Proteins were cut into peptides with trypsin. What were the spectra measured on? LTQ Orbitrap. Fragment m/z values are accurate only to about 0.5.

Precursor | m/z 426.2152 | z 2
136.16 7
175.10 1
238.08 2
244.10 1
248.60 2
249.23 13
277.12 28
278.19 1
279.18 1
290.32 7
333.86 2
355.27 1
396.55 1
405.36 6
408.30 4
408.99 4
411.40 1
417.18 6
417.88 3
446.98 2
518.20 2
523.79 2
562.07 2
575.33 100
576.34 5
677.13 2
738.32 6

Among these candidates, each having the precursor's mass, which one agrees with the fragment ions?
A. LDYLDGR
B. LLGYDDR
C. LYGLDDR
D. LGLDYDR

Choose C, LYGLDDR. How many b and y ions match? 3 for A, 7 for B, 11 for C and 5 for D.

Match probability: 0.99
Marked peaks: y1 = 175.10, y2 = 290.32, y3 = 405.36, y5 = 575.33, y6 = 738.32, b2 = 277.12, b5 = 562.07, a2 = 249.23, p-H2O^2 = 417.18, imm Y = 136.16, y5+i = 576.34